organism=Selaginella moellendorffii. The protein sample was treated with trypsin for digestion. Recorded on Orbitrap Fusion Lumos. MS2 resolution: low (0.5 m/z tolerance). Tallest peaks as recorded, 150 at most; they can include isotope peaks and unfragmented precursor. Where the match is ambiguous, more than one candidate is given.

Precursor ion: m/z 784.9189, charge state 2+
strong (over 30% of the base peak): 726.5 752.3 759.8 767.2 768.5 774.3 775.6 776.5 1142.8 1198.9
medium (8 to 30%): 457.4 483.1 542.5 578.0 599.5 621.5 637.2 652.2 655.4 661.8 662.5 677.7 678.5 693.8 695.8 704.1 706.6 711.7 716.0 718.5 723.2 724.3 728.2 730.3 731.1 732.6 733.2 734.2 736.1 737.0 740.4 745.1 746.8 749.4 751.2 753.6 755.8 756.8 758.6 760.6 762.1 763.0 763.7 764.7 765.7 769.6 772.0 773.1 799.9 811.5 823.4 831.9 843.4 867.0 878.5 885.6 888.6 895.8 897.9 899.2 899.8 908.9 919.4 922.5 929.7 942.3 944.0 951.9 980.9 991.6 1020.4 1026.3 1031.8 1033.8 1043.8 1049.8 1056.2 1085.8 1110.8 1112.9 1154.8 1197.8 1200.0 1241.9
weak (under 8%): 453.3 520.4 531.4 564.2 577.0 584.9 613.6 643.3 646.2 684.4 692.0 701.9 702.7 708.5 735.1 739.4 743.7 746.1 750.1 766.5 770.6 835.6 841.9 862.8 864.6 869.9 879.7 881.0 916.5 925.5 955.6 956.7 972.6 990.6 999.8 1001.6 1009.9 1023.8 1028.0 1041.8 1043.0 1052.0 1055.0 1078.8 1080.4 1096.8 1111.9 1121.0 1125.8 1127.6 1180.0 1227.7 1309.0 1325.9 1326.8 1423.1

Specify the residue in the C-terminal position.
Lysine, K.

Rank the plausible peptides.
DVIVVEAHSVSATNK (prob. 0.99)

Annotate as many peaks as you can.
520.4 y5, 706.6 y7, 843.4 y8, 1043.8 y10, 1142.8 y11, 1241.9 y12, 655.4 b6, 726.5 b7, 1049.8 b10, 1309.0 b13, 1423.1 b14, 1125.8 y11-NH3, 708.5 b7-H2O, 775.6 precursor-H2O++

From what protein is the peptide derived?
TMEM205-like domain-containing protein (SELMODRAFT_428422, D8T2S0), residues 32 to 46.